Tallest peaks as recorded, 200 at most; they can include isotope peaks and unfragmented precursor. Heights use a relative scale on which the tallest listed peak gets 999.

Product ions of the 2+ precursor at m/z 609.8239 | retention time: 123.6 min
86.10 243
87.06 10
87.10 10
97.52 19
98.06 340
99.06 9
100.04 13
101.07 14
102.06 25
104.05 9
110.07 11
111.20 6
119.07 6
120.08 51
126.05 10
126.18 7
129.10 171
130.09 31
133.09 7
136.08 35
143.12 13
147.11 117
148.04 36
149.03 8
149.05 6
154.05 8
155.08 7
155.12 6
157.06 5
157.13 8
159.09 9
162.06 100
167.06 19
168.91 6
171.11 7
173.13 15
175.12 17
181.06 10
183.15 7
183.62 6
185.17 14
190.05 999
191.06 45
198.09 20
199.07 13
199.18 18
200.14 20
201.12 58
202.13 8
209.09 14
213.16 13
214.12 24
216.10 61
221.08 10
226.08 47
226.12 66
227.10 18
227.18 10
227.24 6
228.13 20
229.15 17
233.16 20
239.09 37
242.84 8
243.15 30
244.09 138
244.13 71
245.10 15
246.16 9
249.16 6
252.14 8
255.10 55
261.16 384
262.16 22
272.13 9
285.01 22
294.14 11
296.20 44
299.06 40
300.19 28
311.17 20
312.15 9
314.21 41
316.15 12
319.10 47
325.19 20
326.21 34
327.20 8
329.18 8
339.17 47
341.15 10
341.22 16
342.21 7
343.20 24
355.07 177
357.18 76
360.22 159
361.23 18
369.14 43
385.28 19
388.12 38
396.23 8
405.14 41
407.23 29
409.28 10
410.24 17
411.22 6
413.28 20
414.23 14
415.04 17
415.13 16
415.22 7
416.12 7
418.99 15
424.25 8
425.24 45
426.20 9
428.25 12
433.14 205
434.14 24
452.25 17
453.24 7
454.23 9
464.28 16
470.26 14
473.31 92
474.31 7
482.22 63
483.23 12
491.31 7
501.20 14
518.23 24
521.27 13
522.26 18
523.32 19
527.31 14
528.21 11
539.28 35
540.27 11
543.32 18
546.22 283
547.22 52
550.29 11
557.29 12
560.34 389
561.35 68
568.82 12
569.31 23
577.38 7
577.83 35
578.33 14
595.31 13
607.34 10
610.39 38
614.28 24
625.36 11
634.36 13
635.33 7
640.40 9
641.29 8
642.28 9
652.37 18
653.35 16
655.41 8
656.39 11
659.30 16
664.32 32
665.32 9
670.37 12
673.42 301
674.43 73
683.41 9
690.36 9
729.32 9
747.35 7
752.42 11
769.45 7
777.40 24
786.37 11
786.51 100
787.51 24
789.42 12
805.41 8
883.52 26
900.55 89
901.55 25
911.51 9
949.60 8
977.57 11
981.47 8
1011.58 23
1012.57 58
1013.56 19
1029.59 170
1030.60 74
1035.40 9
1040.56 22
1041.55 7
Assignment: [Acetyl]-M[Oxidation]ENLISLVNK
Est. probability: 0.99
Modified residues: acetylation on the N-terminus and oxidation on M1 | Molecular formula: C52H91N13O18S | Calculated monoisotopic mass: 1217.6326 Da | Matched intensity: 72% | Bonds covered: 9 of 9 | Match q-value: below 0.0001 | Measured neutral mass: 1217.633 Da | Stretches of unproven order: none
Fragment ions: 190.05 = b1, 560.34 = y5, 261.16 = y2, 673.42 = y6, 546.22 = b4, 86.10 = imm. L/I, 433.14 = b3, 129.10 = y1-H2O, 1029.59 = y9, 360.22 = y3, 244.09 = int(EN), 147.11 = y1, 162.06 = a1, 786.51 = y7, 473.31 = y4, 900.55 = y8, 357.18 = int(ENL), 1030.60 = y9 M+1, 674.43 = y6 M+1, 244.13 = y2-NH3, 561.35 = y5 M+1, 482.22 = b4-CH4SO, 216.10 = int(EN-CO), 201.12 = int(IS), 1012.57 = y9-NH3, 255.10 = b2-CH4SO, 547.22 = b4 M+1, 226.08 = int(EN-H2O), 339.17 = int(ENL-H2O), 319.10 = b2, 191.06 = b1 M+1, 296.20 = int(LIS-H2O), 369.14 = b3-CH4SO, 314.21 = int(LIS), 405.14 = a3, 577.83 = prec-CH4SO++, 130.09 = y1-NH3, 243.15 = y2-H2O, 300.19 = int(SLV), 883.52 = y8-NH3, 901.55 = y8 M+1, 102.06 = imm. E, 787.51 = y7 M+1, 214.12 = int(VN), 434.14 = b3 M+1, 518.23 = a4, 343.20 = y3-NH3, 1011.58 = y9-H2O, 262.16 = y2 M+1, 228.13 = int(NL), 413.28 = int(ISLV), 200.14 = int(NL-CO), 199.18 = int(LI-CO), 361.23 = y3 M+1, 543.32 = y5-NH3, 659.30 = b5, 341.22 = int(NLI), 415.13 = b3-H2O, 173.13 = int(IS-CO), 245.10 = int(EN) M+1, 414.23 = int(SLVN), 578.33 = prec-CH4SO++ M+1, 185.17 = int(LV-CO), 470.26 = int(ENLI), 213.16 = int(LV), 595.31 = b5-CH4SO, 428.25 = int(NLIS), 483.23 = b4-CH4SO M+1, 528.21 = b4-H2O, 227.18 = int(LI), 87.10 = imm. L/I M+1, 87.06 = imm. N, 104.05 = imm. M, 729.32 = b6-NH3, 642.28 = b5-NH3, 655.41 = y6-H2O, 202.13 = int(IS) M+1, 327.20 = int(LVN), 342.21 = y3-H2O, 474.31 = y4 M+1, 416.12 = b3-NH3

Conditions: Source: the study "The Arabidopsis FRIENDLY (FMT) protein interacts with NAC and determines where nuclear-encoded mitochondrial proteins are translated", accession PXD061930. The sample analysed here came from Arabidopsis thaliana. Conditions of this sample: material: seedlings; time: 8 days growth, 6 h biotin labelling; medium: liquid medium; extract: streptavidin-purified biotinylated proteins, on-bead trypsin digest. Proteolysis: trypsin. Analysis was carried out on Q Exactive Plus.